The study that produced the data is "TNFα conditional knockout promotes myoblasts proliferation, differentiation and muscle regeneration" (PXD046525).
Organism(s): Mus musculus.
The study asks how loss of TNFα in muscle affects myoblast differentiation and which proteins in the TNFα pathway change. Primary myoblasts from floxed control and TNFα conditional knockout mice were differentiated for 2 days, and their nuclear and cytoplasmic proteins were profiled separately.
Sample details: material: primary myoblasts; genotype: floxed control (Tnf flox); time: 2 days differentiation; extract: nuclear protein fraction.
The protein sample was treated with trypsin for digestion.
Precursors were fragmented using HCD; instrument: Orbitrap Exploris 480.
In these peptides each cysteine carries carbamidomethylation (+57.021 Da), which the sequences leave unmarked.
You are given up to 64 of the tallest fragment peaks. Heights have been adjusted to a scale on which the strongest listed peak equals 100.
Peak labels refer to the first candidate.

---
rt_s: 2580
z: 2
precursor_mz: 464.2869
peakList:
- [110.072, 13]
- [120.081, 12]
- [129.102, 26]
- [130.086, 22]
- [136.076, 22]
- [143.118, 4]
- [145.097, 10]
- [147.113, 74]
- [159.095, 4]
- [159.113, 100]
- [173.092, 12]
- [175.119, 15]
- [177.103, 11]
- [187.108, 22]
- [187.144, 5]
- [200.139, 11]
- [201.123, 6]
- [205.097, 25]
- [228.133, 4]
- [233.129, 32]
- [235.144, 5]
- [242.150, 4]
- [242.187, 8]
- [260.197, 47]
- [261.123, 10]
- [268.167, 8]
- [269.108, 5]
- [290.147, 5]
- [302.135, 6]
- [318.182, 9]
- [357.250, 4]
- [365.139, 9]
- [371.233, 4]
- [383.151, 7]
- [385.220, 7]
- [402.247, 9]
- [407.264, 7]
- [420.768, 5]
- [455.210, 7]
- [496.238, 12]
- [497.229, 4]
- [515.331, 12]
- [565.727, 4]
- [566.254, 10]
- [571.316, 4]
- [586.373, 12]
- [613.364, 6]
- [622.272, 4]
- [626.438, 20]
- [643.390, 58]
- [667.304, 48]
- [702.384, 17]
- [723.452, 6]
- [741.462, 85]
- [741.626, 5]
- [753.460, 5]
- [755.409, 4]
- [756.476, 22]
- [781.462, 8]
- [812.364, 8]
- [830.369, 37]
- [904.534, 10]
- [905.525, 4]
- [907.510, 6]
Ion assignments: {"y1": 147.113, "y2": 260.197, "y3": 357.250, "y5": 626.438, "y6": 741.462, "y6^2": 371.233, "y7^2": 420.768, "b2": 187.108, "b3": 302.135, "b5": 571.316, "b7": 781.462, "y1-H2O": 129.102, "y1-NH3": 130.086, "y2-H2O": 242.187, "y6-H2O": 723.452, "a2": 159.113, "a7": 753.460, "int. DLR": 385.220}
ID: SVDLRPLK
Confidence in the match: confident
Precursor mass error: +4.7 ppm
Explained intensity: 45%
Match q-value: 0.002
Peptide ends: one end was not made by the enzyme
Residues the ladder does not order: L4-R5